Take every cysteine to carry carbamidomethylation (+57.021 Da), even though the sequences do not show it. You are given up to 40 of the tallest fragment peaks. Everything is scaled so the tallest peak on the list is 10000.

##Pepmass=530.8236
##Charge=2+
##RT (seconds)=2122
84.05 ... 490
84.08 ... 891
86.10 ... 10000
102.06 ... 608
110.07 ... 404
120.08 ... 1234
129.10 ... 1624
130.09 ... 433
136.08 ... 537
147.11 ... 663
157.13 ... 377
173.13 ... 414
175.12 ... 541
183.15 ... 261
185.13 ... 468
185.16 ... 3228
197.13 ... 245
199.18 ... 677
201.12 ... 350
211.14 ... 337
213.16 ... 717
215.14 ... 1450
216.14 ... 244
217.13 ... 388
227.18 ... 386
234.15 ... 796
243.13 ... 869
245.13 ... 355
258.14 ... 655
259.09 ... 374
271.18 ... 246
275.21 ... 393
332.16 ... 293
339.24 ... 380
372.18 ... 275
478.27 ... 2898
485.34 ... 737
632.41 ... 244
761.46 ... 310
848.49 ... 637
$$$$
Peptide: VISGLIPFSK
Estimated probability: 0.99
Calculated mass: 1059.6328 Da | Intensity explained: 76% | Backbone bonds with an ion: 5 of 9 | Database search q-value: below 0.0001 | Protein: Protein YIPF (A0A068Y276) | Taxon: Echinococcus multilocularis | Precursor neutral mass: 1059.633 Da | Residues whose order the peaks leave open: V1-I2, G4-I6, P7-F8
Matched peaks:
86.10 → immonium L/I
185.16 → a2
478.27 → y4
129.10 → y1-H2O
120.08 → immonium F
84.08 → immonium K-NH3
234.15 → y2
213.16 → b2
199.18 → internal-LI-CO
147.11 → y1
258.14 → internal-ISG
848.49 → y8
130.09 → y1-NH3
173.13 → internal-IS-CO
217.13 → internal-PF-CO
227.18 → internal-LI
245.13 → internal-PF
201.12 → internal-IS
211.14 → internal-IP
761.46 → y7
332.16 → internal-PFS
183.15 → internal-IP-CO
216.14 → y2-H2O

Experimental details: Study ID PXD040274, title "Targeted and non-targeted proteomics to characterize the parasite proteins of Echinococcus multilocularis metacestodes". The biological material was derived from Echinococcus multilocularis. The digest was prepared with trypsin. Peptide fragmentation: HCD.